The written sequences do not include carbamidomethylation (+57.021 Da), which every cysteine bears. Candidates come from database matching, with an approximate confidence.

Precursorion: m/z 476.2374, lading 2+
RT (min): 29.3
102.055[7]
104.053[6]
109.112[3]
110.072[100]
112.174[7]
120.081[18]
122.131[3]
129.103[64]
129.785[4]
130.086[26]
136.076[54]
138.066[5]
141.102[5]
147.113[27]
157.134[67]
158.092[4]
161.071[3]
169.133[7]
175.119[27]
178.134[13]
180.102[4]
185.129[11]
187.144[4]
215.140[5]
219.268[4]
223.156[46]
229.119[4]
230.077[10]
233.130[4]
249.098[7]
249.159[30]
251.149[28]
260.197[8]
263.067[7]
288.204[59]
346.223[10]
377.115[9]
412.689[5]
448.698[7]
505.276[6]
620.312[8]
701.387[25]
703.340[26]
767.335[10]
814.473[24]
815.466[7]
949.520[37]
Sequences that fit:
#1 ALM(+15.99)DNMIK: 99%
Elemental formula: C39H70N10O13S2
Error: +3.9 ppm
Bond coverage: 5 of 7
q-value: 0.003
Peak identities: 104.05 is immonium M, 129.10 is y1-H2O+, 130.09 is y1-NH3+, 147.11 is y1+, 157.13 is a2+, 185.13 is b2+, 260.20 is y2+, 505.28 is y4+, 620.31 is y5+, 703.34 is y6-CH4SO+, 767.34 is y6+

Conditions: Sample details: organism: Treponema pedis; material: cell pellet. Cleavage enzyme: trypsin. Tandem mass spectra were obtained on Q Exactive.